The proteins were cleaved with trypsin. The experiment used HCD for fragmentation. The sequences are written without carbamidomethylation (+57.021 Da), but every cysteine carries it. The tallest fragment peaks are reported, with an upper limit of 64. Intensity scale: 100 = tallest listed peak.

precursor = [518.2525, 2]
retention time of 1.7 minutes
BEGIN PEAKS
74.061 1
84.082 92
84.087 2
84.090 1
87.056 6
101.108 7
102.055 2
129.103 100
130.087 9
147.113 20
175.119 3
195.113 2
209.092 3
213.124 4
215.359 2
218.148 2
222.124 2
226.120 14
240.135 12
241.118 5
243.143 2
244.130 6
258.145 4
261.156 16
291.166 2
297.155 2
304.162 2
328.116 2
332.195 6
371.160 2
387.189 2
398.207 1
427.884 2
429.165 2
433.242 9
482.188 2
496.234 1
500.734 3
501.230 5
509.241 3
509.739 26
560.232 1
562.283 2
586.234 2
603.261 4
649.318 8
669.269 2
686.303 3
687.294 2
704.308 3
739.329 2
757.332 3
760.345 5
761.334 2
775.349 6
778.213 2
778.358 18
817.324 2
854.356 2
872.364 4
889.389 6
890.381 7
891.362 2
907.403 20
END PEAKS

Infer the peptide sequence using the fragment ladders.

The precursor's neutral mass is 1034.490 Da, given m/z 518.2525 and charge 2+.

y ions: C-terminus first, starting mass water plus a proton (19.018):
y1 147.113: +128.095 = K
y2 261.156: +114.043 = N
y3 332.195: +71.039 = A
y4 433.242: +101.047 = T
y5 562.283: +129.041 = E
y6 649.318: +87.035 = S
y7 778.358: +129.040 = E
y8 907.403: +129.045 = E
From: last y ion; to: whole peptide (MH+); difference: 128.09 = K

b ladder, starting at 1.007 for a proton, read from the N-terminus:
b2 258.145: +257.138 = a gap that may be E + K, or R + T (this step gives no order)
b3 387.189: +129.044 = E
b5 603.261: +216.072 = a gap that may be D + T, or E + S (this step gives no order)
b6 704.308: +101.047 = T
b7 775.349: +71.041 = A
b8 889.389: +114.040 = N
Beyond the last b ion, up to the whole peptide (MH+, less water): 128.10 = K

The matching peptide is KEESETANK; 1034.488 Da is its calculated mass.

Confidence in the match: confident
Fragment annotation: 74.06 is immonium T, 84.08 is immonium K-NH3, 87.06 is immonium N, 101.11 is a1, 102.06 is immonium E, 129.10 is y1-H2O, 130.09 is y1-NH3, 147.11 is y1, 240.14 is b2-H2O, 241.12 is b2-NH3, 244.13 is y2-NH3, 258.15 is b2, 261.16 is y2, 332.20 is y3, 387.19 is b3, 433.24 is y4, 509.24 is precursor-H2O++, 509.74 is precursor-NH3++, 562.28 is y5, 586.23 is b5-NH3, 603.26 is b5, 649.32 is y6, 686.30 is b6-H2O, 704.31 is b6, 757.33 is b7-H2O, 760.35 is y7-H2O, 761.33 is y7-NH3, 775.35 is b7, 778.36 is y7, 872.36 is b8-NH3, 889.39 is b8, 890.38 is y8-NH3, 907.40 is y8